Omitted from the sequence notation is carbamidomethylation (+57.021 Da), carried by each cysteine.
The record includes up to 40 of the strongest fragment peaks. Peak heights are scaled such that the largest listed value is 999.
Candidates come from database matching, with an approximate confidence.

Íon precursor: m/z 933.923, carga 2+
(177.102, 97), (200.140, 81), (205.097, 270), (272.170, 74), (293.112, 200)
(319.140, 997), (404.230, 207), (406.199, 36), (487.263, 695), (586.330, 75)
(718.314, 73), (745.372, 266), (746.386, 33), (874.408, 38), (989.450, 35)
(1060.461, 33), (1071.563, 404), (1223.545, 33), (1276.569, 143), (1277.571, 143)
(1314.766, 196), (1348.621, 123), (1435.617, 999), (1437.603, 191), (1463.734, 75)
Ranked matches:
1. GFNIPDYADEPATAEEK (99%)
Formula: C82H119N19O31; Bonds covered: 8 of 16; Protein match: Isocitrate dehydrogenase [NADP] (idh, Q88FS1); Location: 105-121; Taxon: Pseudomonas putida
Peak labels:
(177.102, 97) [a2], (200.140, 81) [?], (205.097, 270) [b2], (272.170, 74) [?], (293.112, 200) [?]
(319.140, 997) [b3], (404.230, 207) [?], (406.199, 36) [?], (487.263, 695) [?], (586.330, 75) [?]
(718.314, 73) [y13++], (745.372, 266) [y7], (746.386, 33) [?], (874.408, 38) [y8], (989.450, 35) [y9]
(1060.461, 33) [y10], (1071.563, 404) [?], (1223.545, 33) [y11], (1276.569, 143) [?], (1277.571, 143) [?]
(1314.766, 196) [?], (1348.621, 123) [?], (1435.617, 999) [y13], (1437.603, 191) [?], (1463.734, 75) [?]

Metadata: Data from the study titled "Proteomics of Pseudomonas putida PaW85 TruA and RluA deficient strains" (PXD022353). Organism(s): Pseudomonas putida KT2440. The sample: strain: PaW85 (KT2440 isogenic); material: whole cells; genotype: rluA deletion; medium: M9 glucose + casamino acids; time: mid-log phase. The protease used was trypsin. The instrument was LTQ Orbitrap XL.